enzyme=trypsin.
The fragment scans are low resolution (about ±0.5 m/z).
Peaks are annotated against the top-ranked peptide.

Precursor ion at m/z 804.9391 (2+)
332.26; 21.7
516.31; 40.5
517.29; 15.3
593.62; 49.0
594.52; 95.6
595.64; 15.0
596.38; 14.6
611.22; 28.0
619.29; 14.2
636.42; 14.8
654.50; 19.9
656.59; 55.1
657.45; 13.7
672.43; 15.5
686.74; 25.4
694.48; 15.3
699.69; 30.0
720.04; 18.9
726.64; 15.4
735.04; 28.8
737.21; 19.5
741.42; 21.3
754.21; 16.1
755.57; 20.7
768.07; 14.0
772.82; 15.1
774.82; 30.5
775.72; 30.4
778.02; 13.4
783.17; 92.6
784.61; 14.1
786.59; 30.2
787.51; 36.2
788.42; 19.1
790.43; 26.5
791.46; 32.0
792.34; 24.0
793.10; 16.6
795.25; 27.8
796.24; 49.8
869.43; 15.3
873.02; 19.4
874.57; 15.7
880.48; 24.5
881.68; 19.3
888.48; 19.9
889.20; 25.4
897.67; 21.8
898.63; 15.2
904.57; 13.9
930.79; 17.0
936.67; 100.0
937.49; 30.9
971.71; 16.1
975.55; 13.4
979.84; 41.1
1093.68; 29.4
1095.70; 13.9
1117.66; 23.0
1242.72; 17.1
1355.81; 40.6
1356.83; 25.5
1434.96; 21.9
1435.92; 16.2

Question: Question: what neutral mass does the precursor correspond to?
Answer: 1607.864 Da, where the mass equals 2 times (m/z − 1.00728).

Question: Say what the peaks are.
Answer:
516.31 y4
672.43 y5 +R
897.67 y7 +PQ
611.22 b5
1093.68 b9
1434.96 b12 +PLM
654.50 y5-H2O
880.48 y7-NH3
1242.72 y10-NH3
332.26 b3-H2O
694.48 b6-H2O
791.46 b7-H2O
796.24 precursor-H2O^2+
517.29 y4 13C
898.63 y7 13C
1435.92 b12 13C

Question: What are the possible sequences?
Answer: HVIFNTPQRPLMR - 99%